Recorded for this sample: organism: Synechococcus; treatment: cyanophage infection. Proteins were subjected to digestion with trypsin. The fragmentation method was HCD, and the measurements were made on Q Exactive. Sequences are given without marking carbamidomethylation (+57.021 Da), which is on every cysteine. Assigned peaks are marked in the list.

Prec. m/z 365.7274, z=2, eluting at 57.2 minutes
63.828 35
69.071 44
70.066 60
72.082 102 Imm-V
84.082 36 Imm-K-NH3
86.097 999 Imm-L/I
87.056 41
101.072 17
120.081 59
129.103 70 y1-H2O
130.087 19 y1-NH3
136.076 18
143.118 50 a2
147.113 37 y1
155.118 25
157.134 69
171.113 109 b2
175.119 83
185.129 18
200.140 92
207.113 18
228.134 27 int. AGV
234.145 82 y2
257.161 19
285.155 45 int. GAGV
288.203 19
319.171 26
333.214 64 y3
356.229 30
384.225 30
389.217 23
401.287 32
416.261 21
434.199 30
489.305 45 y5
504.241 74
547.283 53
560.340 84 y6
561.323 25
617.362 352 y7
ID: IGAGVVSK (0.99)
Elemental formula: C32H59N9O10
Theoretical neutral mass: 729.4385 Da
Intensity explained: 69%
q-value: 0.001
Measured neutral mass: 729.440 Da
Residues the ladder does not order: G4-V5